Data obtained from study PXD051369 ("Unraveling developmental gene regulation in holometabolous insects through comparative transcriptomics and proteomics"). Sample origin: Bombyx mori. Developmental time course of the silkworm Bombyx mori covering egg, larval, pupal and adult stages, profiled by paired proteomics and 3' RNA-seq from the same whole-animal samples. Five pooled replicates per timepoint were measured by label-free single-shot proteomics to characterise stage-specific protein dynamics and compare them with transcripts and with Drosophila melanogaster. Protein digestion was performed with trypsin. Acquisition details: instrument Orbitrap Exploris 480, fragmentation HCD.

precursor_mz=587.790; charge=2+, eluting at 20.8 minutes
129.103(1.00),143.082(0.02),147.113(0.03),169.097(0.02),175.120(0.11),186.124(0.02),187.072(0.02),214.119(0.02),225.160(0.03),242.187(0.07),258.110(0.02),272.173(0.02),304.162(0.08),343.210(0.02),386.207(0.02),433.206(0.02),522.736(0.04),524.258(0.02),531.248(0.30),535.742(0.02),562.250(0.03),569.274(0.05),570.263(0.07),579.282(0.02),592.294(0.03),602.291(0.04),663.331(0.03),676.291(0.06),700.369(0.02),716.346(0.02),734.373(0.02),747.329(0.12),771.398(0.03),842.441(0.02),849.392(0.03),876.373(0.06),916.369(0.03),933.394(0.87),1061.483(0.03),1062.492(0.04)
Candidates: {"LKGEANEEER": "99%"}
Modified residues: none; Chemical formula: C47H79N15O20; Matched intensity: 56%; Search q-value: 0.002; Organism: Bombyx mori; Peptide ends: one end was not made by the enzyme
Peak annotations:
175.120	y1
186.124	int KG
187.072	int GE
225.160	b2-NH3
242.187	b2
258.110	int GEA
304.162	y2
386.207	int KGEA
433.206	y3
522.736	y9-NH3^2+
531.248	y9^2+
562.250	y4
579.282	prec-NH3^2+
676.291	y5
747.329	y6
876.373	y7
916.369	y8-NH3
933.394	y8
1061.483	y9
1062.492	y9 iso1